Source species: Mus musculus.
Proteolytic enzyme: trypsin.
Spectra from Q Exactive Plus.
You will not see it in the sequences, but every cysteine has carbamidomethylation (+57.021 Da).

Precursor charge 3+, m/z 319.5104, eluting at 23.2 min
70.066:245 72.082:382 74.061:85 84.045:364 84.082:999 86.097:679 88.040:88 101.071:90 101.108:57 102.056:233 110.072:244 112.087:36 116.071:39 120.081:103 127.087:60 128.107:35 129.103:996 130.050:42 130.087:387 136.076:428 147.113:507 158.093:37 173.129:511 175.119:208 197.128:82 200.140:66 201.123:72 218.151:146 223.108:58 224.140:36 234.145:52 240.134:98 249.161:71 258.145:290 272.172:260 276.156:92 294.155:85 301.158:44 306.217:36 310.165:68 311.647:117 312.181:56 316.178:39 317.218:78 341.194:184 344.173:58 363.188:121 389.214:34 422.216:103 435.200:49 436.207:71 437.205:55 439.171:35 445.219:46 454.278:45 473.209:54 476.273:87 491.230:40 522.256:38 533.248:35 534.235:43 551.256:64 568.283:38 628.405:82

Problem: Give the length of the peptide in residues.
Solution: 8 residues.

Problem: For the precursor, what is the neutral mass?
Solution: It is 955.509 Da, since (m/z − 1.00728) × 3 gives that value.

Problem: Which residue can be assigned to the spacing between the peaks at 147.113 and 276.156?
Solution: Gap of 129.043 observed, consistent with residue mass 129.043 for glutamate (E).

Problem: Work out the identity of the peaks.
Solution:
y(1)^2	74.061
imm(E-18)	84.045
imm(K-17)	84.082
imm(L/I)	86.097
a(1)	101.108
imm(E)	102.056
imm(H)	110.072
y(1)-18	129.103
y(1)-17	130.087
y(1)	147.113
y(2)-18	258.145
y(2)	276.156
y(4)	476.273
b(5)-17	551.256
b(5)	568.283

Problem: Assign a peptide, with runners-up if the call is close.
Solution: KHTNSLEK - 0.95

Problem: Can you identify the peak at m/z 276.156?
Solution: m/z 276.156 corresponds to y(2), i.e. the last 2 residues (EK), charge 1+.

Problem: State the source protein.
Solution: ATP-binding cassette sub-family C member 3 (Abcc3, B2RX12), residues 919 to 926.

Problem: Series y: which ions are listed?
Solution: y1, y2 and y4.